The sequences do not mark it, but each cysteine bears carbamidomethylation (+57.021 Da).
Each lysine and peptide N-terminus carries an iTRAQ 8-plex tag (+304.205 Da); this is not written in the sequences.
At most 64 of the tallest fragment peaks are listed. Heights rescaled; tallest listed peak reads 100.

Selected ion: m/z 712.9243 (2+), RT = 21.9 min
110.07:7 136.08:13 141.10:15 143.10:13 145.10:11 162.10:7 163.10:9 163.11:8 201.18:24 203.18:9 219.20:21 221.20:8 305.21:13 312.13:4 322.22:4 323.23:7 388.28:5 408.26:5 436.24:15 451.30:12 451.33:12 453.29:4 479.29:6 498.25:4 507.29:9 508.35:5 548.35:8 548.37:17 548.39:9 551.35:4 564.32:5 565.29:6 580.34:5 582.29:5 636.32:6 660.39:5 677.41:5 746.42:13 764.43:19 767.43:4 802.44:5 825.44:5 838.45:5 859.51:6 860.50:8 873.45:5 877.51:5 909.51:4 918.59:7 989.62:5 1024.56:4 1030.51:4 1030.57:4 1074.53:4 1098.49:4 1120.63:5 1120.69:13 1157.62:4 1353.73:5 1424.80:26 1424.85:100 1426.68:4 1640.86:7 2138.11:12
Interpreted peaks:
mz,ion
548.37,y2+
918.59,y6+
989.62,y7+
507.29,b2+
564.32,b3+
677.41,b4+
764.43,b5+
877.51,b6+
746.42,b5-H2O+
859.51,b6-H2O+
408.26,a1+
479.29,a2+
First choice: MAGLSIPK
Confidence: 99%
PTMs: only the fixed ones | Elemental formula: C50[13C]14H113N15[15N]2O16S | Precursor error: -24.0 ppm | Share of listed intensity explained: 17% | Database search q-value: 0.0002 | Order not shown by the fragments: P7-K8

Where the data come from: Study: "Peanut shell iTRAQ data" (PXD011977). Material from Arachis hypogaea was analysed. Experimental condition: run type: fraction series; material: shell; extract: high-pH reversed-phase peptide fraction; itraq channels: mixed treatment conditions. The proteins had been digested by trypsin. MS instrument: TripleTOF 5600.